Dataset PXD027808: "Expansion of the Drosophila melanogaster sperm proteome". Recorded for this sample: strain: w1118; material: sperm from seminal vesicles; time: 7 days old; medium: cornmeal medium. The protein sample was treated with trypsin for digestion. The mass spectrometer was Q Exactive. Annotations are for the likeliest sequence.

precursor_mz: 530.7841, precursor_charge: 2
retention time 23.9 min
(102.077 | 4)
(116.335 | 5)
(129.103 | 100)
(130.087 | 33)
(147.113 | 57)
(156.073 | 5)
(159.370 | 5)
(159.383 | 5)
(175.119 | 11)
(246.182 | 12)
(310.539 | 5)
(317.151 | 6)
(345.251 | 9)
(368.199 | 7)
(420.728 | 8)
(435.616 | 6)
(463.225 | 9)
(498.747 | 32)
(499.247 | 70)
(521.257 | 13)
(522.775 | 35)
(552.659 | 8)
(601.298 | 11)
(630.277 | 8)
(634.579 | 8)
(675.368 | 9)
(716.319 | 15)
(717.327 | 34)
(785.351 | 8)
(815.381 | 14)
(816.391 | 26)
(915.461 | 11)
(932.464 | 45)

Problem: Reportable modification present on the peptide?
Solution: None.

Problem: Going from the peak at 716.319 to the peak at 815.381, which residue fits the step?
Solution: Observed 99.062, residue mass 99.068, matched to valine (V).

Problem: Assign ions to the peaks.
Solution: 129.103 (y_1-H2O), 130.087 (y_1-NH3), 147.113 (y_1), 246.182 (y_2), 345.251 (y_3), 368.199 (b_4-H2O), 601.298 (b_6), 675.368 (y_6), 716.319 (b_7), 815.381 (b_8), 932.464 (y_9)

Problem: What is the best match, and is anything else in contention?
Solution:
  KGAESQDVVK (prob. 0.99)